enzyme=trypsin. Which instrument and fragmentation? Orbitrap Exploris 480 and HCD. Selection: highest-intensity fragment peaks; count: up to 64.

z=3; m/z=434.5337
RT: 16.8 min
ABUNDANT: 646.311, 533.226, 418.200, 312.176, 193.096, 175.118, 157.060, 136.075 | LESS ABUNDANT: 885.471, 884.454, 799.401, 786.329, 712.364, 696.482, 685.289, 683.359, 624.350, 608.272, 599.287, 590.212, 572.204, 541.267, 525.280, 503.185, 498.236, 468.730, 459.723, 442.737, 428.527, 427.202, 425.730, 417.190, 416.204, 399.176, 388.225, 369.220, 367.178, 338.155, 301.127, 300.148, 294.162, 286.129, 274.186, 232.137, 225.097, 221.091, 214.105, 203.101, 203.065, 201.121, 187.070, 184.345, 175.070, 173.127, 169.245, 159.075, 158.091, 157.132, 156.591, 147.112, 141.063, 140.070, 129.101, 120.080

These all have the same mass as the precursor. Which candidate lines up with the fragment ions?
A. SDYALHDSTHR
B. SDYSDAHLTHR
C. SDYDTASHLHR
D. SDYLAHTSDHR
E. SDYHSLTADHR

SDYHSLTADHR, listed as E.

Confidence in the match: near certain
Fragment ions:
immonium Y: 136.075
y2(2+): 156.591
y1-17: 158.091
int. AD-28: 159.075
int. SL-28: 173.127
a2: 175.070
y1: 175.118
int. AD: 187.070
int. SL: 201.121
b2: 203.065
y3(2+): 214.105
int. HS: 225.097
y5(2+): 300.148
int. YH: 301.127
y2: 312.176
y9(3+): 367.178
y3: 427.202
precursor-18(3+): 428.527
y8-18(2+): 459.723
y8(2+): 468.730
y4: 498.236
b4: 503.185
b5-18: 572.204
b5: 590.212
y5: 599.287
b6-18: 685.289
y6: 712.364
b7-18: 786.329
y7: 799.401